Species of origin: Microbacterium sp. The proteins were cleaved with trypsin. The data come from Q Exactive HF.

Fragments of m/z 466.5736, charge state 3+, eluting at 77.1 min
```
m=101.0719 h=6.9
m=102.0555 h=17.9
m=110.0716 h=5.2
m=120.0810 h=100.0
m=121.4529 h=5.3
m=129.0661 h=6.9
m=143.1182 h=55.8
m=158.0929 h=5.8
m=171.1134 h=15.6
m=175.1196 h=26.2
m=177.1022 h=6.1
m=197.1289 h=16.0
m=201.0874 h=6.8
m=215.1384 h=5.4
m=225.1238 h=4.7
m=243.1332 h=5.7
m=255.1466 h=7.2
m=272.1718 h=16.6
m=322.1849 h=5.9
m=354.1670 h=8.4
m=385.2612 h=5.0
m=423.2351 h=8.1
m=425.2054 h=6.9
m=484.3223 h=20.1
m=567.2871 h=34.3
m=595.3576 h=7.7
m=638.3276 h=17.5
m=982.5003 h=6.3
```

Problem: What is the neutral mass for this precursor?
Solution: 1396.699 Da, obtained as 3 × (m/z − 1.00728).

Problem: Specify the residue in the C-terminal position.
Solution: Arginine (R).

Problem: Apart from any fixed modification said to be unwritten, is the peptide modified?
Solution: No, none to report.

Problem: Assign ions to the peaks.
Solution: internal AG-CO at 101.0719, a1 at 102.0555, immonium F at 120.0810, internal AG at 129.0661, internal LG-CO at 143.1182, y1-NH3 at 158.0929, internal LG at 171.1134, y1 at 175.1196, internal EA at 201.0874, a2 at 215.1384, b2-H2O at 225.1238, b2 at 243.1332, y2 at 322.1849, b3-H2O at 354.1670, y3 at 423.2351, b4-H2O at 425.2054, y5 at 567.2871, y6 at 638.3276

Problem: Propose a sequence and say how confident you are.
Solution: EIEALGFAGSTFR (very high)